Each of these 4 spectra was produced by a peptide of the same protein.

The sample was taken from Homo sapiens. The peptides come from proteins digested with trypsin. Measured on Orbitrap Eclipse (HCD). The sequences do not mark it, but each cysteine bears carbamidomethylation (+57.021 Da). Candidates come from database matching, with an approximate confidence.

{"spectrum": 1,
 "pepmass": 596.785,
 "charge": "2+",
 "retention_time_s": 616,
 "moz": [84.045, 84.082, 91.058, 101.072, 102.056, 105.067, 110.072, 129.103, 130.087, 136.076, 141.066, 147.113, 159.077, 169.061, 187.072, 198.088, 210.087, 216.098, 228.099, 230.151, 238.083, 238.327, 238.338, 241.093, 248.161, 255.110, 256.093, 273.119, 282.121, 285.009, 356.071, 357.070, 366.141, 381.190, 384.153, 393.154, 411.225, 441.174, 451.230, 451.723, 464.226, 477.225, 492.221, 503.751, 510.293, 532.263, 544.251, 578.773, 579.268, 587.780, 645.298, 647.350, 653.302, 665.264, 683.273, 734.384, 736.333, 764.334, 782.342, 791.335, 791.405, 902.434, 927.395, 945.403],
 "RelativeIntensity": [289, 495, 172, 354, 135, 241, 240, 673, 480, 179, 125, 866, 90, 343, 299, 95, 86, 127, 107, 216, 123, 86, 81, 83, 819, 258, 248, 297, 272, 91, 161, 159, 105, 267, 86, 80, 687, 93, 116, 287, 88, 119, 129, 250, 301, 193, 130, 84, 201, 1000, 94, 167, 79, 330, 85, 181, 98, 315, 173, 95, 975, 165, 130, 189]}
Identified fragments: y1+ +K 147.113; y2+ +T 248.161; y3+ +Y 411.225; y4+ +V 510.293; y5+ +H 647.350; y6+ +S 734.384; y7+ +G 791.405; y9++ +SQ 503.751; y10++ +G 532.263; b2+ +EG 187.072; b7+ 683.273; b8+ +V 782.342; b9+ +Y 945.403; y1-H2O+ 129.103; y1-NH3+ 130.087; y2-H2O+ 230.151; y8-NH3+ 902.434; y8-H2O++ 451.230; y8-NH3++ 451.723; b2-H2O+ 169.061; b3-H2O+ 256.093; b4-H2O+ 384.153; b5-H2O+ 441.174; b7-H2O+ 665.264; b8-H2O+ 764.334; b9-H2O+ 927.395; a1+ 102.056; a2+ 159.077; prec-H2O++ 587.780; internal-SQ-H2O 198.088; internal-SQ 216.098; internal-GSQ-H2O 255.110; internal-GSQ 273.119; internal-GSH 282.121; internal-GSHV 381.190; Imm-E-H2O 84.045; Imm-K-NH3 84.082; Imm-Q 101.072; Imm-H 110.072; Imm-Y 136.076
Plausible peptides:
* EGSQGSHVYTK [0.99]

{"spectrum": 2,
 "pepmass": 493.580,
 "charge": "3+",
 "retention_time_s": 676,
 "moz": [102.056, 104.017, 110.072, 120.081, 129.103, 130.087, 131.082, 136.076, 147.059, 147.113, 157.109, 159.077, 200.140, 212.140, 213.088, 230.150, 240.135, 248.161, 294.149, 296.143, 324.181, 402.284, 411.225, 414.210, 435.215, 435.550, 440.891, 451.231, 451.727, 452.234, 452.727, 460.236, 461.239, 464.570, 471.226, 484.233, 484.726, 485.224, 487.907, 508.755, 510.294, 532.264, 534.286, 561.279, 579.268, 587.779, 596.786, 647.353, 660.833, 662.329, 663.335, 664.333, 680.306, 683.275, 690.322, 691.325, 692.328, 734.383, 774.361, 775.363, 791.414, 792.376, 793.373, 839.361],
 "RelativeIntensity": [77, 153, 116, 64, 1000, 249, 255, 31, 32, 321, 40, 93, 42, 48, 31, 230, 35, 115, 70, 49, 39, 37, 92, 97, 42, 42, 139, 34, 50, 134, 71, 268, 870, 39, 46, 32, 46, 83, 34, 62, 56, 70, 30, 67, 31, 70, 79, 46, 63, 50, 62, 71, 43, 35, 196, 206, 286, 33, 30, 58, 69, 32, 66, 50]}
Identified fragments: y1+ +K 147.113; y2+ +T 248.161; y3+ +Y 411.225; y4+ +V 510.294; y5+ +H 647.353; y5++ 324.181; y6+ +S 734.383; y7+ +G 791.414; y8++ +Q 460.236; y10++ +GS 532.264; y11++ +E 596.786; y12++ +K 660.833; y12+++ 440.891; y13+++ +A 464.570; b2+ +SA 159.077; b10++ 485.224; y1-H2O+ 129.103; y1-NH3+ 130.087; y2-H2O+ 230.150; y8-H2O++ 451.231; y8-NH3++ 451.727; y11-H2O++ 587.779; a2+ 131.082; prec-NH3+++ 487.907; Imm-E 102.056; Imm-H 110.072; Imm-Y 136.076
Plausible peptides:
* SAKEGSQGSHVYTK [0.99]

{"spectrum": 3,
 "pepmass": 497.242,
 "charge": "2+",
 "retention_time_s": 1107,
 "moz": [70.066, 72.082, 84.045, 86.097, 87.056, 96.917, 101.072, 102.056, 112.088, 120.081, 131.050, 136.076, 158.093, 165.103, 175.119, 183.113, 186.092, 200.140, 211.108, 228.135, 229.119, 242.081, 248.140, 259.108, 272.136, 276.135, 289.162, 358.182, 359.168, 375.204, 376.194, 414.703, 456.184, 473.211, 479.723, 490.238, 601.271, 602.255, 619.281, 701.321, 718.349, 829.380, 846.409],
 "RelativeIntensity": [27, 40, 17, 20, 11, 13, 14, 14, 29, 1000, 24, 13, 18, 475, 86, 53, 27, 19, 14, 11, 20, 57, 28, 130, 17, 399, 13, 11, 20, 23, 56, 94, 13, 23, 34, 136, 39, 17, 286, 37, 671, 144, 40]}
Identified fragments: y1+ +R 175.119; y2+ +N 289.162; y3+ +S 376.194; y4+ +N 490.238; y5+ +E 619.281; y6+ +V 718.349; y7+ +Q 846.409; b2+ +FQ 276.135; b3+ +V 375.204; y1-NH3+ 158.093; y2-NH3+ 272.136; y3-H2O+ 358.182; y3-NH3+ 359.168; y4-NH3+ 473.211; y5-NH3+ 602.255; y6-NH3+ 701.321; y7-NH3+ 829.380; y7-H2O++ 414.703; b2-NH3+ 259.108; a2+ 248.140; internal-QV-CO 200.140; internal-VE-H2O 211.108; internal-QV 228.135; internal-VE 229.119; Imm-V 72.082; Imm-E-H2O 84.045; Imm-N 87.056; Imm-Q 101.072; Imm-E 102.056; Imm-R-NH3 112.088; Imm-F 120.081
Plausible peptides:
* FQVENSNR [0.99]

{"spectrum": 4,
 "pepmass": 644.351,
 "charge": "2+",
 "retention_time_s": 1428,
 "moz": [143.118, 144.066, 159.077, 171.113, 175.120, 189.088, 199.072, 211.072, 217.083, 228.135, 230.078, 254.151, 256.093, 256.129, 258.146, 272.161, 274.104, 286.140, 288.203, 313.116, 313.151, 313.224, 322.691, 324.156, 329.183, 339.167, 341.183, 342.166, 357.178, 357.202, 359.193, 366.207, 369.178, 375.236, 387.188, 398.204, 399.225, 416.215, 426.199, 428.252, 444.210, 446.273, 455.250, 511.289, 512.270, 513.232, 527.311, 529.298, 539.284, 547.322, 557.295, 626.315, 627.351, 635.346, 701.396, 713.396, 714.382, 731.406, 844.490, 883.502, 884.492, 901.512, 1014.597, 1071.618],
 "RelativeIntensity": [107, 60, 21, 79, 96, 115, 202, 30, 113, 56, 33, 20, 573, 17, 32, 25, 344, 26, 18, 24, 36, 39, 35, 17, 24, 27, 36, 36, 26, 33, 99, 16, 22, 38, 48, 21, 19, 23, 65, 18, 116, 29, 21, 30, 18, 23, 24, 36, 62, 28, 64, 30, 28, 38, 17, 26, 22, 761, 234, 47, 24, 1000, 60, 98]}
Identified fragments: y1+ +R 175.120; y2+ +L 288.203; y3+ +S 375.236; y4+ +A 446.273; y5+ +T 547.322; y6++ +P 322.691; y7+ +S 731.406; y7++ 366.207; y8+ +L 844.490; y9+ +G 901.512; y10+ +L 1014.597; y11+ +G 1071.618; b2+ +DT 217.083; b3+ +G 274.104; b4+ +L 387.188; b5+ +G 444.210; b6+ +L 557.295; y6-NH3+ 627.351; y7-H2O+ 713.396; y7-NH3+ 714.382; y7-H2O++ 357.202; y9-H2O+ 883.502; y9-NH3+ 884.492; y11-H2O++ 527.311; b2-H2O+ 199.072; b3-H2O+ 256.093; b4-H2O+ 369.178; b5-H2O+ 426.199; b6-H2O+ 539.284; b7-H2O+ 626.315; a2+ 189.088; a4+ 359.193; a5+ 416.215; a6+ 529.298; prec-H2O++ 635.346; internal-GL-CO 143.118; internal-TG 159.077; internal-GL 171.113; internal-GLG 228.135; internal-TGL-H2O 254.151; internal-GLS 258.146; internal-TGL 272.161; internal-SPT 286.140; internal-TGLG 329.183; internal-SPTA 357.178; internal-LSPT 399.225
Plausible peptides:
* DTGLGLSPTASLR [0.99]

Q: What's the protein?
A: Alpha-2-macroglobulin (A2M, Q7SIH1, Bos taurus).